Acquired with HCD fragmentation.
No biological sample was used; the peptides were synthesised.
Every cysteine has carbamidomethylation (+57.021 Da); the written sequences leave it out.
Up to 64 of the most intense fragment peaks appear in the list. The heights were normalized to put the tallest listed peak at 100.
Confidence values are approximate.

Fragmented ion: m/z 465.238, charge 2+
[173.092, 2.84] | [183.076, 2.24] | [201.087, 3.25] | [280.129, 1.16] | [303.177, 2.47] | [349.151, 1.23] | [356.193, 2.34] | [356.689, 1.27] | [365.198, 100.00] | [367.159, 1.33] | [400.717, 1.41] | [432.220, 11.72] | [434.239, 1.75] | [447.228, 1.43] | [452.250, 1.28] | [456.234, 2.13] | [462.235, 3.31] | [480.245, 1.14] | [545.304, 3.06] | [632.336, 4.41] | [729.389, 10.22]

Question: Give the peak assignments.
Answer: a2 (173.09), b2-H2O (183.08), b2 (201.09), b3-H2O (280.13), y2 (303.18), y6-H2O²⁺ (356.19), y6²⁺ (365.20), b4-H2O (367.16), y7²⁺ (400.72), y3 (432.22), precursor-H2O²⁺ (456.23), b5-H2O (480.25), y4 (545.30), y5 (632.34), y6 (729.39)

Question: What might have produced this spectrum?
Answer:
* EAPSIEQR 0.99